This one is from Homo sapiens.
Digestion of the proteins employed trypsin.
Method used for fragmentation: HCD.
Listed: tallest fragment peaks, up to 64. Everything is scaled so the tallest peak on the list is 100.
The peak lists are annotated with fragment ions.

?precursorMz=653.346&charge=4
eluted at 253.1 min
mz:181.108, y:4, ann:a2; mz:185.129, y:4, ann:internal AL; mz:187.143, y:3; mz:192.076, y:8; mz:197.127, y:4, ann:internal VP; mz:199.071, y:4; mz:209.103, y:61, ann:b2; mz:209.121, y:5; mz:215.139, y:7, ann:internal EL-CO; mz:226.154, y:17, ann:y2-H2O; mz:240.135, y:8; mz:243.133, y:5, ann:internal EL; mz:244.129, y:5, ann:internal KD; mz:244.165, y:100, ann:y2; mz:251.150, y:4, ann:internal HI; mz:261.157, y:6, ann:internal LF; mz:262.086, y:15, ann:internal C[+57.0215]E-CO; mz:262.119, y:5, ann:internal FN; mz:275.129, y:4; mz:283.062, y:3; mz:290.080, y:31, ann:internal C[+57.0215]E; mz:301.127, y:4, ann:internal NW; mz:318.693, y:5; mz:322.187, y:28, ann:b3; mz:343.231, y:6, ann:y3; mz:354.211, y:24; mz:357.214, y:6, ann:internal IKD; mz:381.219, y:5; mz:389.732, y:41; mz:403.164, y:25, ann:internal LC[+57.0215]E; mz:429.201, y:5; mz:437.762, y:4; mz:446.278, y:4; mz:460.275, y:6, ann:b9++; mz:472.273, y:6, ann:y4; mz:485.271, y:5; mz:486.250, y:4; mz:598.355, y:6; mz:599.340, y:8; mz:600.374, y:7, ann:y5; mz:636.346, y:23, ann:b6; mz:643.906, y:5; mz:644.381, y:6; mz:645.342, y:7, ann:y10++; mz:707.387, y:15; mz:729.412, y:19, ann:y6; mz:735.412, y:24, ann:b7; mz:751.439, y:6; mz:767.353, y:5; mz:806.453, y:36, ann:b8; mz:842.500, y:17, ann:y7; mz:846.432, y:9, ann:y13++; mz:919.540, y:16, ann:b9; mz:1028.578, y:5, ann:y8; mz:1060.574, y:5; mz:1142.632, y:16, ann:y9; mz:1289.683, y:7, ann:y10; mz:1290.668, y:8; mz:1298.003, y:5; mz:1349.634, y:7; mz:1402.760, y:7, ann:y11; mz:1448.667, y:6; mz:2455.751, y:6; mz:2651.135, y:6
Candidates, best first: {"AHIKDAVALC[+57.0215]ELFNWLEKEVPK": 0.99}
Mods: carbamidomethylation on C10
Formula: C120H188N30O33S
Explained intensity: 71%
From protein: Xaa-Pro aminopeptidase 1 (XPNPEP1, Q9NQW7)
Protein's organism: Homo sapiens